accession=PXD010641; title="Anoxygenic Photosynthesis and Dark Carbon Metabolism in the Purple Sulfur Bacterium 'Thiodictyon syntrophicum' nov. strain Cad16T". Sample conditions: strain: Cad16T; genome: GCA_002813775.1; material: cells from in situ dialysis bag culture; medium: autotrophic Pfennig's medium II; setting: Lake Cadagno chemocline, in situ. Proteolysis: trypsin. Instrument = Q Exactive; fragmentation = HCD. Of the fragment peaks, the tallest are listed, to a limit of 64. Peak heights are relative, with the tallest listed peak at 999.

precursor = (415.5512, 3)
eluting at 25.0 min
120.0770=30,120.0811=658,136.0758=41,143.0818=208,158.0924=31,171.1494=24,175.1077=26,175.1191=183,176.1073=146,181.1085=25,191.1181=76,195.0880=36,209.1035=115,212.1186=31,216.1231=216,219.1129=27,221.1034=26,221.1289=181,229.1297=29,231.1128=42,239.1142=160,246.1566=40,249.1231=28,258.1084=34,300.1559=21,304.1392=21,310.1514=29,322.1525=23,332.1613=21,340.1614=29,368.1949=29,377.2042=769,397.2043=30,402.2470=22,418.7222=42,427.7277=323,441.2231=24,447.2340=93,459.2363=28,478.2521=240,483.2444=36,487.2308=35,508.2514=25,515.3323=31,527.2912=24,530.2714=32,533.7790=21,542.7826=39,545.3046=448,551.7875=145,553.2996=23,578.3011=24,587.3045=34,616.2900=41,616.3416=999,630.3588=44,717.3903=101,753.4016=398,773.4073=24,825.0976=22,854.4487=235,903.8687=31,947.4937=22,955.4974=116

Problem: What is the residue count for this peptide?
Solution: The peptide is 12 residues long.

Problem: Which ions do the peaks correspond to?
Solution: 120.0811 (immonium F) | 143.0818 (b2) | 158.0924 (y1-NH3) | 175.1191 (y1) | 181.1085 (int. HA-CO) | 191.1181 (int. AF-CO) | 209.1035 (int. HA) | 219.1129 (int. AF) | 221.1034 (int. TH-H2O) | 221.1289 (int. FT-CO) | 229.1297 (y2-NH3) | 231.1128 (int. FT-H2O) | 239.1142 (int. TH) | 246.1566 (y2) | 249.1231 (int. FT) | 258.1084 (int. AEG) | 300.1559 (int. EGL) | 310.1514 (int. THA) | 322.1525 (int. TTH-H2O) | 340.1614 (int. TTH) | 368.1949 (y7-H2O++) | 377.2042 (y7++) | 418.7222 (y8-H2O++) | 427.7277 (y8++) | 478.2521 (y9++) | 487.2308 (int. FTTH) | 527.2912 (y5-H2O) | 542.7826 (y10-H2O++) | 545.3046 (y5) | 551.7875 (y10++) | 578.3011 (y11-H2O++) | 587.3045 (y11++) | 616.3416 (y6) | 753.4016 (y7) | 854.4487 (y8) | 955.4974 (y9)

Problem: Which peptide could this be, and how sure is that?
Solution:
- AAFTTHAEGLAR (confident)

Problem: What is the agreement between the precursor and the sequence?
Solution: The m/z should be 415.5509 in theory, so the error is +0.7 ppm.